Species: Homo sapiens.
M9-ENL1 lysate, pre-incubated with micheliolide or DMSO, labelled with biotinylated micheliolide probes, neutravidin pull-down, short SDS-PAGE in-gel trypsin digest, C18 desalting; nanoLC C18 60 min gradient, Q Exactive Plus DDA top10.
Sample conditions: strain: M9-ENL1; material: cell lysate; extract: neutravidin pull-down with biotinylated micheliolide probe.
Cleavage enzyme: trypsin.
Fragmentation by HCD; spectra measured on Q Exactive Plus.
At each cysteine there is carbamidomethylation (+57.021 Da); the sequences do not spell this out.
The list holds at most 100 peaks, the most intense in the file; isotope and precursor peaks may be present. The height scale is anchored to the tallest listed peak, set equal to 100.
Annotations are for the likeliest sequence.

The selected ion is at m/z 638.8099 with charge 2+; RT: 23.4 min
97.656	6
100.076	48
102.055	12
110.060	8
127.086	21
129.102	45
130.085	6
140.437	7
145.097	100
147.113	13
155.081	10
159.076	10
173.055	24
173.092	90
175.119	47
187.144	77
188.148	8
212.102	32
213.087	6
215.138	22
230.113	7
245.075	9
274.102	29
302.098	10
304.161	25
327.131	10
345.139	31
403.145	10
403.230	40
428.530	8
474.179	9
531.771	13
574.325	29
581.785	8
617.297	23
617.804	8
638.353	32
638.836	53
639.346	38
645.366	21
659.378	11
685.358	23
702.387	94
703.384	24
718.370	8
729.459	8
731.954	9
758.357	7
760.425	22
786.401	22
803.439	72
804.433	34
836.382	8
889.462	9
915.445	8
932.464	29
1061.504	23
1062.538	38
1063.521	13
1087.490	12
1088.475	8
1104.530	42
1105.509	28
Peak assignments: 175.119 = y1 +R, 304.161 = y2 +E, 403.230 = y3 +V, 574.325 = y4 +K[+43.0058], 645.366 = y5 +A, 702.387 = y6 +G, 803.439 = y7 +T, 932.464 = y8 +E, 1104.530 = y10 +GD, 173.092 = b2 +AT, 230.113 = b3 +G, 345.139 = b4 +D, 474.179 = b5 +E, 685.358 = y6-17, 786.401 = y7-17, 915.445 = y8-17, 1087.490 = y10-17, 155.081 = b2-18, 212.102 = b3-18, 327.131 = b4-18, 145.097 = a2, 159.076 = TG internal, 173.055 = GD internal, 245.075 = DE internal, 274.102 = TGD internal, 302.098 = GDE internal, 403.145 = TGDE internal, 102.055 = imm(E), 703.384 = y6+i
Candidates, best first: {"ATGDETGAK[+43.0058]VER": "good, 90%"}
Molecular formula: C50H85N17O22; Calculated monoisotopic mass: 1275.6055 Da; Explained intensity: 57%; Bond coverage: 10 of 11; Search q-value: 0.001; From protein: Small ribosomal subunit protein eS1 (RPS3A, P61247); Location: 241-252